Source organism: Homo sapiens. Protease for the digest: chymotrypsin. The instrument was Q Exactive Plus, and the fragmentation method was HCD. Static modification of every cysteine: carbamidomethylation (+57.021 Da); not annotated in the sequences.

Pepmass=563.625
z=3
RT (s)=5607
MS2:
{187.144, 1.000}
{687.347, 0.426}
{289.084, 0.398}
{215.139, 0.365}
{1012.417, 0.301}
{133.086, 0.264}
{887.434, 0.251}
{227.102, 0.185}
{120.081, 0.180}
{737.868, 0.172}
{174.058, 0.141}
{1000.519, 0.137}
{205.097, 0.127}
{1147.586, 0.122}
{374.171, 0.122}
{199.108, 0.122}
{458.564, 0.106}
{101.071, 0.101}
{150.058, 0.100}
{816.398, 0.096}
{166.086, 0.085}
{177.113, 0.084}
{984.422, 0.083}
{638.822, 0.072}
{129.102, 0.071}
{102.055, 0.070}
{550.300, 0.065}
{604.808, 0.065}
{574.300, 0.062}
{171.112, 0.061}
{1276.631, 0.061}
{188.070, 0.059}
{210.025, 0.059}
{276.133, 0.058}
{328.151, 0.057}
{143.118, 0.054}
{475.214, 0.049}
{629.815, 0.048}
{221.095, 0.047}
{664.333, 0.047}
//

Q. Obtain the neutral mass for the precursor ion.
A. It is 1687.853 Da, since (m/z − 1.00728) × 3 gives that value.

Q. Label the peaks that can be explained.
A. 102.06 = imm E; 120.08 = imm F; 166.09 = y1; 171.11 = int TP-CO; 187.14 = a2; 199.11 = int TP; 215.14 = b2; 227.10 = int PE; 328.15 = int TPE; 374.17 = int PEF; 458.56 = y11^3; 475.21 = int TPEF; 550.30 = y4; 574.30 = y9^2; 629.82 = y10-H2O^2; 638.82 = y10^2; 737.87 = y12^2; 816.40 = y6; 887.43 = y7; 1000.52 = y8; 1147.59 = y9; 1276.63 = y10

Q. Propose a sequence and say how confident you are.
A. TLTPEFLAEHRIDF 99%